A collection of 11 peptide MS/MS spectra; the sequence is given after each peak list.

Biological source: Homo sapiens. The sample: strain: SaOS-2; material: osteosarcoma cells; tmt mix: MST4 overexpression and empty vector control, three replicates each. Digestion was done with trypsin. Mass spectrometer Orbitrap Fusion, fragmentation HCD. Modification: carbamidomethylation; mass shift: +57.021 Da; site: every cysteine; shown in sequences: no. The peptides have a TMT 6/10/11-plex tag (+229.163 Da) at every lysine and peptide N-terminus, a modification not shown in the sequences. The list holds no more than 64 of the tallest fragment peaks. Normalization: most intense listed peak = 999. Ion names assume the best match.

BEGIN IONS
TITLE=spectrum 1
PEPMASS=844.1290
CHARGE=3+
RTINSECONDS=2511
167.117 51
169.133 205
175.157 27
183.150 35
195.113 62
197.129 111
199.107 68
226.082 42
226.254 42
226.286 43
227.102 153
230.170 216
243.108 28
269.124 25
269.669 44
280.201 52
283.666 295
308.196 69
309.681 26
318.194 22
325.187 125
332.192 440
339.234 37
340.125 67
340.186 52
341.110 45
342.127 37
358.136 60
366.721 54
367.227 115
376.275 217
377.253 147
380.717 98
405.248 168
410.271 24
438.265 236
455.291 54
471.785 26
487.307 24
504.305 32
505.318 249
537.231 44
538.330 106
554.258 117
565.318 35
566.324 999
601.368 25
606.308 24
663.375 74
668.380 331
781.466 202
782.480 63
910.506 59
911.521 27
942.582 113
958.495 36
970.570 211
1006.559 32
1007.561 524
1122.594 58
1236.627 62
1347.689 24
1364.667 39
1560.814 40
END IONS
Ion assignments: [(167.12, "internal PP-CO"), (169.13, "internal PV-CO"), (195.11, "internal PP"), (197.13, "internal PV"), (199.11, "internal PE-CO"), (227.10, "internal PE"), (230.17, "cleaved tag"), (243.11, "internal QN"), (283.67, "b3++"), (308.20, "internal PPI"), (325.19, "internal PVQ"), (332.19, "b4++"), (339.23, "a1"), (340.19, "internal PEL"), (342.13, "internal DPE"), (358.14, "internal QND"), (367.23, "b1"), (376.28, "y1"), (380.72, "b5++"), (405.25, "internal PPPI"), (410.27, "a2"), (438.27, "b2"), (487.31, "y2-H2O"), (505.32, "y2"), (538.33, "a3"), (554.26, "internal PVQND"), (566.32, "b3"), (601.37, "internal PPPIPV"), (663.38, "b4"), (668.38, "y3"), (781.47, "y4"), (910.51, "y5"), (970.57, "b7"), (1007.56, "y6"), (1122.59, "y7"), (1236.63, "y8"), (1560.81, "y11")]
Peptide: HAQPPPIPVQNDPELYEK
Est. probability: 0.99
Lower-ranked matches: -
Mass error: +0.7 ppm; Cleavages seen: 14 of 17; Source protein: SR-related and CTD-associated factor 8 (SCAF8, Q9UPN6); Protein's organism: Homo sapiens

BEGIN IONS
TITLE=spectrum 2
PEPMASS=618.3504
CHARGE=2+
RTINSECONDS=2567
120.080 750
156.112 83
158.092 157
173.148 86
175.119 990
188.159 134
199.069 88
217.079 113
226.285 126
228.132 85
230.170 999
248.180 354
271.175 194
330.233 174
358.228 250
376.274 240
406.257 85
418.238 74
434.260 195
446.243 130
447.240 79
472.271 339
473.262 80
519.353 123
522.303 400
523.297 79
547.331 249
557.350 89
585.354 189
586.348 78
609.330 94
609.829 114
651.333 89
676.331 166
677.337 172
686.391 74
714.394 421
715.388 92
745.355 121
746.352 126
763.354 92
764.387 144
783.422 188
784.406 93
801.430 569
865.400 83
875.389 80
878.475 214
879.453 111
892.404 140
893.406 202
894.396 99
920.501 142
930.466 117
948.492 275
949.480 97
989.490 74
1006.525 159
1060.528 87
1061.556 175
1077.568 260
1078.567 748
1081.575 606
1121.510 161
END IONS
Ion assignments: [(120.08, "imm. F"), (158.09, "y1-NH3"), (175.12, "y1"), (228.13, "internal NL"), (230.17, "cleaved tag"), (271.18, "y2-NH3"), (330.23, "a1"), (358.23, "b1"), (472.27, "b2"), (522.30, "y4"), (585.35, "b3"), (609.83, "prec-NH3++"), (714.39, "b4"), (783.42, "b5-H2O"), (784.41, "b5-NH3"), (801.43, "b5"), (878.48, "y7"), (920.50, "a6"), (948.49, "b6")]
Peptide: QNLESFIR
Est. probability: 0.99
Lower-ranked matches: -
Mass error: -0.8 ppm; Cleavages seen: 7 of 7; Source protein: Terminal uridylyltransferase 7 (TUT7, Q5VYS8); Protein's organism: Homo sapiens

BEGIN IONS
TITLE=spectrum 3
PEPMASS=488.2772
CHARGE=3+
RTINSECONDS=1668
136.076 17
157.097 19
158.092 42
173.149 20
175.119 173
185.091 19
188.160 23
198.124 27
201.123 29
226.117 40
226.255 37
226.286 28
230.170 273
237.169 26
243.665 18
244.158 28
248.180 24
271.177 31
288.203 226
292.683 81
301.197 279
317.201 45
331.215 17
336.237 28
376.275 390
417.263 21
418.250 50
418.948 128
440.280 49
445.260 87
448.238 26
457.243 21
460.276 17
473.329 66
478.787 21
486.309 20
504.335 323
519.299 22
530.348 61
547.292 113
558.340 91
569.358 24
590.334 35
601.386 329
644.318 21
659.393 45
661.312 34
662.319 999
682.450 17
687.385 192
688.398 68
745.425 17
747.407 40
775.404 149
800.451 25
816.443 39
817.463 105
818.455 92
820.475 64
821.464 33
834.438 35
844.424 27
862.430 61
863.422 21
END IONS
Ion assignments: [(157.10, "internal SP-CO"), (185.09, "internal SP"), (198.12, "internal PQ-CO"), (201.12, "internal LS"), (226.12, "internal PQ"), (230.17, "cleaved tag"), (244.16, "y2-NH3++"), (292.68, "y3-NH3++"), (301.20, "y3++"), (317.20, "b1"), (376.28, "y1"), (418.25, "b2"), (504.34, "y2"), (519.30, "a3"), (547.29, "b3"), (601.39, "y3"), (662.32, "b4"), (747.41, "a5"), (775.40, "b5"), (834.44, "a6"), (844.42, "b6-H2O"), (862.43, "b6")]
Peptide: STEDLSPQK
Est. probability: 0.99
Lower-ranked matches: -
Mass error: +1.2 ppm; Cleavages seen: 8 of 8; Source protein: Erbin (ERBIN, Q96RT1); Protein's organism: Homo sapiens

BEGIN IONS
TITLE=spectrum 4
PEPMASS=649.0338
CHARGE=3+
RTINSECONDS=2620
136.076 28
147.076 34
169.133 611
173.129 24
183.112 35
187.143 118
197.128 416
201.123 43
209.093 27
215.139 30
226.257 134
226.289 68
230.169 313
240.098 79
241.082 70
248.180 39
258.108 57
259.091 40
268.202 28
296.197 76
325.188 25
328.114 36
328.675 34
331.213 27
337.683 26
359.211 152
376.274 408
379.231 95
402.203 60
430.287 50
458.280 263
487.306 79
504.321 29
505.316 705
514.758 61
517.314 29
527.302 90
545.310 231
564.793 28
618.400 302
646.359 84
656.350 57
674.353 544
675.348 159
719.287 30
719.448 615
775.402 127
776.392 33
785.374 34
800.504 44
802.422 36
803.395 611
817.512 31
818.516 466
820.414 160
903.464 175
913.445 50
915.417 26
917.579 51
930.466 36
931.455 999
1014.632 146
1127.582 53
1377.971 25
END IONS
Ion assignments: [(169.13, "internal PV-CO"), (173.13, "internal VT-CO"), (183.11, "internal VT-H2O"), (187.14, "internal TL-CO"), (197.13, "internal PV"), (201.12, "internal VT"), (215.14, "internal TL"), (230.17, "cleaved tag"), (240.10, "internal EQ-H2O"), (241.08, "internal EE-H2O"), (258.11, "internal EQ"), (259.09, "internal EE"), (296.20, "internal PVV"), (325.19, "internal QPV"), (331.21, "a1"), (359.21, "b1"), (376.27, "y1"), (430.29, "a2"), (458.28, "b2"), (487.31, "y2-H2O"), (505.32, "y2"), (517.31, "a3"), (527.30, "b3-H2O"), (545.31, "b3"), (618.40, "y3"), (646.36, "a4"), (656.35, "b4-H2O"), (674.35, "b4"), (719.45, "y4"), (775.40, "a5"), (800.50, "y5-H2O"), (803.40, "b5"), (818.52, "y5"), (903.46, "a6"), (913.45, "b6-H2O"), (917.58, "y6"), (931.46, "b6"), (1014.63, "y7"), (1127.58, "b8")]
Peptide: EVSEEQPVVTLEK
Est. probability: 0.99
Lower-ranked matches: -
Mass error: -1.3 ppm; Cleavages seen: 12 of 12; Source protein: Nuclear autoantigenic sperm protein (NASP, P49321); Protein's organism: Homo sapiens

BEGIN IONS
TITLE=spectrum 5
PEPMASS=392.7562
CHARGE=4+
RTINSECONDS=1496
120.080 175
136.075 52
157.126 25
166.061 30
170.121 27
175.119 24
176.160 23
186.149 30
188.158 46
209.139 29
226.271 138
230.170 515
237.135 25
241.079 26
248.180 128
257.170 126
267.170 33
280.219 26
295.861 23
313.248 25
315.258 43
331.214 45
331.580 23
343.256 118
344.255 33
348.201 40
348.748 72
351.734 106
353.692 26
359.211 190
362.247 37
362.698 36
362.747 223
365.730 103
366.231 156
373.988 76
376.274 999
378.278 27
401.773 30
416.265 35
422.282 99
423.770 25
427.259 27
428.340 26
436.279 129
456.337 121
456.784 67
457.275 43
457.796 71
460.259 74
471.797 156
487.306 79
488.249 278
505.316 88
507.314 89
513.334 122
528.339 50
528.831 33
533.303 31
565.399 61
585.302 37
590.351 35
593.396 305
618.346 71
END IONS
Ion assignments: [(120.08, "imm. F"), (175.12, "y4++++"), (230.17, "cleaved tag"), (257.17, "y2++"), (362.75, "b2++"), (376.27, "y1"), (436.28, "b3++"), (471.80, "b4++"), (513.33, "y2"), (528.34, "b5++")]
Peptide: KHFALHK
Est. probability: 0.95
Lower-ranked matches: -
Mass error: -0.6 ppm; Cleavages seen: 5 of 6; Source protein: Alpha-mannosidase 2 (MAN2A1, Q16706); Protein's organism: Homo sapiens

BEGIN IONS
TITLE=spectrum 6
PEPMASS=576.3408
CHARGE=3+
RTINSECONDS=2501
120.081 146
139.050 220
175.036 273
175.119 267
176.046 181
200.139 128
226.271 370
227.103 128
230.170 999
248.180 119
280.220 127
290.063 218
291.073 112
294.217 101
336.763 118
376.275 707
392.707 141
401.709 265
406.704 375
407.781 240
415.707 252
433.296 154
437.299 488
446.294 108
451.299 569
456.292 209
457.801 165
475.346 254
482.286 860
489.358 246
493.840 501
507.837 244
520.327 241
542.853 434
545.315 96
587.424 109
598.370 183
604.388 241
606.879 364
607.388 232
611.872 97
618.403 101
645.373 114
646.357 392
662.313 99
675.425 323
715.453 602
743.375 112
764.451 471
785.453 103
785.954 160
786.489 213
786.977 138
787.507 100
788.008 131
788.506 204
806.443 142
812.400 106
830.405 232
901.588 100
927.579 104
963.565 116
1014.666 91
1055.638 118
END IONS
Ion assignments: [(120.08, "imm. F"), (230.17, "cleaved tag"), (294.22, "b1++"), (376.28, "y1"), (433.30, "y2"), (482.29, "b5++"), (520.33, "y3"), (587.42, "b1"), (764.45, "y5"), (963.57, "b5")]
Peptide: KGFGDPFSGK
Est. probability: 0.98
Lower-ranked matches: -
Mass error: -1.0 ppm; Cleavages seen: 5 of 9; Source protein: Epidermal growth factor receptor substrate 15-like 1 (EPS15L1, Q9UBC2); Protein's organism: Homo sapiens

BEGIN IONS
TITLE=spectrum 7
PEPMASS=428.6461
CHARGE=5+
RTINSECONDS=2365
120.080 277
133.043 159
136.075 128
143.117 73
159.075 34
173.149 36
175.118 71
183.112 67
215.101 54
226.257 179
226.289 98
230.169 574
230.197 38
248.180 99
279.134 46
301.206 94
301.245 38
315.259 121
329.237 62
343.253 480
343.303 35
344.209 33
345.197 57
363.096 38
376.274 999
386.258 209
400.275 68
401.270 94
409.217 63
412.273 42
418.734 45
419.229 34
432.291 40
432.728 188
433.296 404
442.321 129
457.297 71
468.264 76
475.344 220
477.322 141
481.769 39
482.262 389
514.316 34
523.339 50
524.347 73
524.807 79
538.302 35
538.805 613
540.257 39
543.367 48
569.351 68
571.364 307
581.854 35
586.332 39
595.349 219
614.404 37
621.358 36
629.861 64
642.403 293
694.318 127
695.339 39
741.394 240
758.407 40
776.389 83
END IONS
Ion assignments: [(133.04, "imm. C(cam)"), (230.17, "cleaved tag"), (345.20, "b1"), (363.10, "internal CSD"), (376.27, "y1"), (432.73, "b5++"), (475.34, "y2"), (482.26, "b6++"), (538.81, "b7++"), (595.35, "b8++"), (629.86, "y9-NH3++"), (776.39, "b11++")]
Peptide: DRPHEVLLCSDLVK
Est. probability: 0.99
Lower-ranked matches: -
Mass error: +0.8 ppm; Cleavages seen: 8 of 13; Source protein: MICOS complex subunit MIC25 (CHCHD6, Q9BRQ6); Protein's organism: Homo sapiens

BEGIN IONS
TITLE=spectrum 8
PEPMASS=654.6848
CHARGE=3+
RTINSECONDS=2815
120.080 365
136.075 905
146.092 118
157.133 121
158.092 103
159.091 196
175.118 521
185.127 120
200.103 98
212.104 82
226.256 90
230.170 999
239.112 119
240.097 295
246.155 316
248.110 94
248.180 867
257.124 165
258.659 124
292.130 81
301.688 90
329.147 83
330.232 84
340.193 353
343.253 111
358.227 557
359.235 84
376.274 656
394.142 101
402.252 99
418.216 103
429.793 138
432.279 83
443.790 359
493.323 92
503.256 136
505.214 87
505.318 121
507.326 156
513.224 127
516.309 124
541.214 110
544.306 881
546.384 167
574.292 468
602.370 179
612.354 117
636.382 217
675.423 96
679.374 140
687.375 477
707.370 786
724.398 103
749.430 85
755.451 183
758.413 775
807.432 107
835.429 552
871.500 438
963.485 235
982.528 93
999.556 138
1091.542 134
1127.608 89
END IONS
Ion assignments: [(136.08, "imm. Y"), (157.13, "internal LA-CO"), (158.09, "y1-NH3"), (159.09, "imm. W"), (175.12, "y1"), (185.13, "internal LA"), (200.10, "internal AQ"), (230.17, "cleaved tag"), (246.16, "y2"), (257.12, "internal QQ"), (292.13, "internal YQ"), (329.15, "internal AQE"), (330.23, "a1"), (358.23, "b1"), (503.26, "y4"), (516.31, "a2"), (544.31, "b2"), (574.29, "y5"), (679.37, "a3"), (687.38, "y6"), (707.37, "b3"), (758.41, "y7"), (807.43, "a4"), (835.43, "b4"), (871.50, "y8"), (963.49, "b5"), (982.53, "y9-NH3"), (999.56, "y9"), (1091.54, "b6"), (1127.61, "y10")]
Peptide: QWYQQQLALAQEAR
Est. probability: 0.99
Lower-ranked matches: -
Mass error: +0.2 ppm; Cleavages seen: 12 of 13; Source protein: Golgin subfamily A member 3 (GOLGA3, Q08378); Protein's organism: Homo sapiens

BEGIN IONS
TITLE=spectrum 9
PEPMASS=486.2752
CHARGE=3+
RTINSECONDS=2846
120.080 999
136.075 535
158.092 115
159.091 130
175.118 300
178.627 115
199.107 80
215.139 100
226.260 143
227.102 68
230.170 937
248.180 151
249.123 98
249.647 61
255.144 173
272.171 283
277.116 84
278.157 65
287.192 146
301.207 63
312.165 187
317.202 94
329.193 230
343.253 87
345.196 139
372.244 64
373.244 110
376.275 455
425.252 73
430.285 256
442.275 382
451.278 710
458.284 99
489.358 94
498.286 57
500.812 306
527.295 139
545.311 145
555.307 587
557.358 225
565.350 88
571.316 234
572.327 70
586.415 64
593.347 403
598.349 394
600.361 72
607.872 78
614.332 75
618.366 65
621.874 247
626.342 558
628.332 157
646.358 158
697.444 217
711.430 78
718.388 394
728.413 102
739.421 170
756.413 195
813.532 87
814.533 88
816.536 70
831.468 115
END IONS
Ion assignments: [(120.08, "imm. F"), (158.09, "y1-NH3"), (175.12, "y1"), (230.17, "cleaved tag"), (255.14, "y2-NH3"), (272.17, "y2"), (287.19, "b1"), (312.17, "y3-NH3"), (329.19, "y3"), (425.25, "y4-NH3"), (442.28, "y4"), (498.29, "b3"), (555.31, "b4"), (571.32, "y5"), (598.35, "a5"), (626.34, "b5"), (711.43, "a6"), (718.39, "y6"), (739.42, "b6"), (831.47, "y7")]
Peptide: GPNGAIFELGPR
Est. probability: 0.99
Lower-ranked matches: -
Mass error: +0.0 ppm; Cleavages seen: 10 of 11; Source protein: Protoporphyrinogen oxidase (PPOX, P50336); Protein's organism: Homo sapiens

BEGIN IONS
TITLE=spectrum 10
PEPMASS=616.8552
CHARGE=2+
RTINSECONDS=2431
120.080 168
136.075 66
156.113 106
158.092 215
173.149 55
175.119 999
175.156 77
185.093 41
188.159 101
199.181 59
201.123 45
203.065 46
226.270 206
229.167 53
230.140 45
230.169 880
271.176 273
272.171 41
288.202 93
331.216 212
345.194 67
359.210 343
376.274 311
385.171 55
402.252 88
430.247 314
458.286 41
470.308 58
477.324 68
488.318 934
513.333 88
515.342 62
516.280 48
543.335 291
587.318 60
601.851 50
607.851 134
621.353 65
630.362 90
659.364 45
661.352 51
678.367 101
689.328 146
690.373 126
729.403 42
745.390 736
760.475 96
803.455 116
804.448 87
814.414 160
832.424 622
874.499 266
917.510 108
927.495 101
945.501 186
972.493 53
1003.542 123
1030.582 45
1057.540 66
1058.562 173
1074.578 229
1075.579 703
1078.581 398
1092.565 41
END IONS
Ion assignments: [(158.09, "y1-NH3"), (175.12, "y1"), (201.12, "internal IS"), (203.07, "internal SD"), (230.17, "cleaved tag"), (271.18, "y2-NH3"), (288.20, "y2"), (331.22, "a1"), (359.21, "b1"), (402.25, "a2"), (430.25, "b2"), (470.31, "y4-H2O"), (488.32, "y4"), (515.34, "a3"), (543.34, "b3"), (607.85, "prec-H2O++"), (630.36, "b4"), (690.37, "y6"), (745.39, "b5"), (803.46, "y7"), (814.41, "b6-H2O"), (832.42, "b6"), (874.50, "y8"), (917.51, "a7"), (927.50, "b7-H2O"), (945.50, "b7")]
Peptide: EAISDSLLR
Est. probability: 0.99
Lower-ranked matches: -
Mass error: -1.3 ppm; Cleavages seen: 8 of 8; Source protein: ATP-dependent RNA helicase DHX33 (DHX33, Q9H6R0); Protein's organism: Homo sapiens

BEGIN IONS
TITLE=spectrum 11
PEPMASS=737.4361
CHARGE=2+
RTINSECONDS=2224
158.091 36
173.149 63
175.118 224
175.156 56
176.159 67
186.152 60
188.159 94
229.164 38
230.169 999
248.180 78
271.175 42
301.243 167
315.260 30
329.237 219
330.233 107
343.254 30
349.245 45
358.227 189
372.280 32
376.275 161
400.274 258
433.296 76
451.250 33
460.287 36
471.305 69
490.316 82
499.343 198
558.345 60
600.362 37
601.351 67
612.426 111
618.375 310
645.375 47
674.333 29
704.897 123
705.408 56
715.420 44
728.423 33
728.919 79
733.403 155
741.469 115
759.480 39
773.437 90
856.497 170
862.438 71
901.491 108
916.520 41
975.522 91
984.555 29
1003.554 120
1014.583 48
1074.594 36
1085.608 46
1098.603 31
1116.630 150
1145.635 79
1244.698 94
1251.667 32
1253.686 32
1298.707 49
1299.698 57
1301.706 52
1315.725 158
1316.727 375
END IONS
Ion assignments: [(158.09, "y1-NH3"), (175.12, "y1"), (230.17, "cleaved tag"), (271.18, "y2-NH3"), (330.23, "a1"), (358.23, "b1"), (460.29, "y4"), (471.31, "b2"), (558.35, "b3"), (645.38, "b4"), (728.42, "prec-H2O++"), (728.92, "prec-NH3++"), (773.44, "b5"), (901.49, "b6"), (916.52, "y8"), (1003.55, "y9"), (1014.58, "b7"), (1085.61, "b8"), (1116.63, "y10")]
Peptide: QLSSQQLATLR
Est. probability: 0.90
Lower-ranked matches: -
Mass error: +4.2 ppm; Cleavages seen: 9 of 10; Source protein: Neurobeachin-like protein 1 (NBEAL1, Q6ZS30); Protein's organism: Homo sapiens